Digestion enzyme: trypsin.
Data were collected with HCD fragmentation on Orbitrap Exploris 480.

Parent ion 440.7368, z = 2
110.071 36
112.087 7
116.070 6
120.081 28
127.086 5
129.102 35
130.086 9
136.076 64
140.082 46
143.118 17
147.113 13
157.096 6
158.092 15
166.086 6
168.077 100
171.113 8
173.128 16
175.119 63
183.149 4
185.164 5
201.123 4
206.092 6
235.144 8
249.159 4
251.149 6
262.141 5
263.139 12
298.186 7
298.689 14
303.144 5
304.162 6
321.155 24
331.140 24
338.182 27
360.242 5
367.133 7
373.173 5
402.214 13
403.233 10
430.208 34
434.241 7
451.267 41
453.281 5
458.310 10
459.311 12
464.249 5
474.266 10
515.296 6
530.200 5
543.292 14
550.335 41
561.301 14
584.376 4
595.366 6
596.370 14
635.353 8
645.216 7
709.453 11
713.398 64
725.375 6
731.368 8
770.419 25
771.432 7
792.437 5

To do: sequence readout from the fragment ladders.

The precursor at m/z 440.7368, charge 2+, has a neutral mass of 879.459 Da.

From a start of water plus a proton (19.018), the y ions read from the C-terminal end:
y1 175.119: +156.101 = R
y2 338.182: +163.063 = Y
y3 451.267: +113.085 = L/I
y4 550.335: +99.068 = V
Last y ion to whole peptide (MH+): 330.13 = a stretch of undetermined residues

Series: b; read from: N-terminus; start: a proton (1.007):
b2 171.113: +170.106 = a gap that fits A + V, or G + L/I (order open)
b3 331.140: +160.027 = C(+57.02)
b4 430.208: +99.068 = V
b5 543.292: +113.084 = L/I
(MH+ - H2O) less the final b ion: 319.16 = a gap that fits R + Y (order open)

Combined: [170.106]C[Carbamidomethyl]VLYR. These steps give only the mass of each gap. Read L as L or I.

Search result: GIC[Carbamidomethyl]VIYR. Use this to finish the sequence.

- GI: calculated 170.106, observed 170.106
Calculated mass 879.464 Da; observed 879.459 Da.

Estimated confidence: 0.98
Fragment ions:
| m/z | ion |
|---|---|
| 112.087 | immonium R-NH3 |
| 136.076 | immonium Y |
| 143.118 | a2 |
| 158.092 | y1-NH3 |
| 171.113 | b2 |
| 175.119 | y1 |
| 303.144 | a3 |
| 321.155 | y2-NH3 |
| 331.140 | b3 |
| 338.182 | y2 |
| 402.214 | a4 |
| 430.208 | b4 |
| 434.241 | y3-NH3 |
| 451.267 | y3 |
| 543.292 | b5 |
| 550.335 | y4 |